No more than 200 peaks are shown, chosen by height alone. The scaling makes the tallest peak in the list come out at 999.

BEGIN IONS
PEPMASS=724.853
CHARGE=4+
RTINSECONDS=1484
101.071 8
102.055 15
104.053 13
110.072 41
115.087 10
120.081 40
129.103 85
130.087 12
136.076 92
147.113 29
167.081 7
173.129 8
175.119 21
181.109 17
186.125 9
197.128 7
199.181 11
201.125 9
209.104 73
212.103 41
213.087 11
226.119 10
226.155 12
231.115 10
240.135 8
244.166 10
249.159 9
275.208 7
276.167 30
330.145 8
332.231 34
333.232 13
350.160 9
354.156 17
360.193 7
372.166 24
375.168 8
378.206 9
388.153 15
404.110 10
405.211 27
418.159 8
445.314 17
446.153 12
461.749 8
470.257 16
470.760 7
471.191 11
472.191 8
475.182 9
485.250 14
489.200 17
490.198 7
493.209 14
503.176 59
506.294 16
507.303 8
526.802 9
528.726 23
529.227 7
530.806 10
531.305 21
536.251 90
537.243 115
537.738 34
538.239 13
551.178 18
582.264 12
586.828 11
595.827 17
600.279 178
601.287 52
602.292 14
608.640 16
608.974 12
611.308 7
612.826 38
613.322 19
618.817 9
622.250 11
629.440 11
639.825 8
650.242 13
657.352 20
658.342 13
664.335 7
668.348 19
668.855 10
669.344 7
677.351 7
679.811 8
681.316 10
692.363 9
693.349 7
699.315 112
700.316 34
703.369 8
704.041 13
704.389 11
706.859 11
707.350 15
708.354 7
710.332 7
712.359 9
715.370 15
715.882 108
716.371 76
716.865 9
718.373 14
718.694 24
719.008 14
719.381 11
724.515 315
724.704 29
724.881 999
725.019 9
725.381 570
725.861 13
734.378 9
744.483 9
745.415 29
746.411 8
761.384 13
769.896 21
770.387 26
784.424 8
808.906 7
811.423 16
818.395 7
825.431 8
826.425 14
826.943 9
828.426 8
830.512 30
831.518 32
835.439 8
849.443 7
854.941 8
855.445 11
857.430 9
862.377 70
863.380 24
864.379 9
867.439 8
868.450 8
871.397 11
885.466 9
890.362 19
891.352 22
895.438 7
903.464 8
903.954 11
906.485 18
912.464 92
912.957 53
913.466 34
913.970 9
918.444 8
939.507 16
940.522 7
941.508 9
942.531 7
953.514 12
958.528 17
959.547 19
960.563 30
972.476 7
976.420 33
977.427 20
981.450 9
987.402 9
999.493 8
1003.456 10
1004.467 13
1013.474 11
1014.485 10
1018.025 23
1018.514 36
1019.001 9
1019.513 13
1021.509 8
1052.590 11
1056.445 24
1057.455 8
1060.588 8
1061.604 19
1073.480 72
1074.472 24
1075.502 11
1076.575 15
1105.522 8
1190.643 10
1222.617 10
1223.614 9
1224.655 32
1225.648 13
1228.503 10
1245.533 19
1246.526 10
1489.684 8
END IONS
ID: HAYLDPKKPMTQGALGDPNYYMETR
Assignment confidence: confident, 99%
Mods: none
Intensity explained: 29%
From protein: Pyruvate synthase subunit PorA (porA, Q6LX47)
Organism: Methanococcus maripaludis
Neutral mass: 2895.383 Da
Order not fixed by the main ion series: H1-A2, P6-K7, P9-G13
Annotation: 101.071 = immonium Q; 102.055 = immonium E; 104.053 = immonium M; 110.072 = immonium H; 136.076 = immonium Y; 175.119 = y1; 181.109 = a2; 209.104 = b2; 212.103 = PN internal; 213.087 = DP internal; 226.155 = PK internal; 276.167 = y2; 350.160 = y5²⁺; 354.156 = b3-H2O; 372.166 = b3; 375.168 = PNY internal; 405.211 = y3; 485.250 = b4; 490.198 = DPNY internal; 528.726 = y8-NH3²⁺; 529.227 = y8-NH3²⁺ isotope; 536.251 = y4; 537.243 = y8²⁺; 582.264 = b5-H2O; 600.279 = b5; 601.287 = b5 isotope; 602.292 = b5 2nd isotope; 608.640 = b17³⁺; 608.974 = b17³⁺ isotope; 679.811 = y11²⁺; 699.315 = y5; 700.316 = y5 isotope; 734.378 = b13²⁺; 761.384 = b14-NH3²⁺; 769.896 = b14²⁺; 825.431 = b7; 826.425 = b15²⁺; 854.941 = b16²⁺; 855.445 = b16²⁺ isotope; 862.377 = y6; 863.380 = y6 isotope; 864.379 = y6 2nd isotope; 903.464 = b17-H2O²⁺; 903.954 = b17-NH3²⁺; 912.464 = b17²⁺; 953.514 = b8; 976.420 = y7; 977.427 = y7 isotope; 1018.025 = b19²⁺; 1056.445 = y8-NH3; 1057.455 = y8-NH3 isotope; 1073.480 = y8; 1228.503 = y10-NH3; 1245.533 = y10; 1246.526 = y10 isotope

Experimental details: Species listed for the study: Nitratidesulfovibrio vulgaris str. Hildenborough and Methanococcus maripaludis S2. Recorded for this sample: treatment: monoculture; material: whole cells; medium: CCMA medium, anaerobic, 37 °C; time: stationary phase. The protease here was trypsin. Fragmentation by HCD; spectra measured on Orbitrap Exploris 480.